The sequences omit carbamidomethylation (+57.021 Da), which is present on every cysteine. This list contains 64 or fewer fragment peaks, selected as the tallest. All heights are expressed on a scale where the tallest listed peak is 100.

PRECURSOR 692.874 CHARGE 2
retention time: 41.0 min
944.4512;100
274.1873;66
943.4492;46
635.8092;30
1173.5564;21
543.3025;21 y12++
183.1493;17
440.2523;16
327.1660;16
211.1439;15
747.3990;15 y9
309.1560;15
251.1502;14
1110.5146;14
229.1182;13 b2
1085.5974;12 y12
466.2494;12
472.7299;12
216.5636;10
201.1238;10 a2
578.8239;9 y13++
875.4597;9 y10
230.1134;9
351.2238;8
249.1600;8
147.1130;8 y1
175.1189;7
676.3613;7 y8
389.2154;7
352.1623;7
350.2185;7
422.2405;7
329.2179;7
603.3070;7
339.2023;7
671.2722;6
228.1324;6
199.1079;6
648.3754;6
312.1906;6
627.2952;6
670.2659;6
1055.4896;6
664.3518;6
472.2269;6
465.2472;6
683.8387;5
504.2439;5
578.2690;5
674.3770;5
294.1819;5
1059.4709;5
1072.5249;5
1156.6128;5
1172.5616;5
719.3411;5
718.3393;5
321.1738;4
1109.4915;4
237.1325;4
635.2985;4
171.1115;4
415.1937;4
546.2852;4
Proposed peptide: EVAPLQASTGGVAGK, very likely, 90%
PTMs: none
Formula: C59H101N17O21
Monoisotopic mass: 1383.7358 Da
Share of listed intensity explained: 14%
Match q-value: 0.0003
Organism: Bos taurus
Order taken from the database: E1-V2, P4-L5, S8-G14

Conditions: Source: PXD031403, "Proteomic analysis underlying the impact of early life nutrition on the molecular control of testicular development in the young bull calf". The specimen is from Bos taurus. The sample: material: testes parenchyma. The digesting enzyme was trypsin. The instrument was Q Exactive, and the fragmentation method was HCD.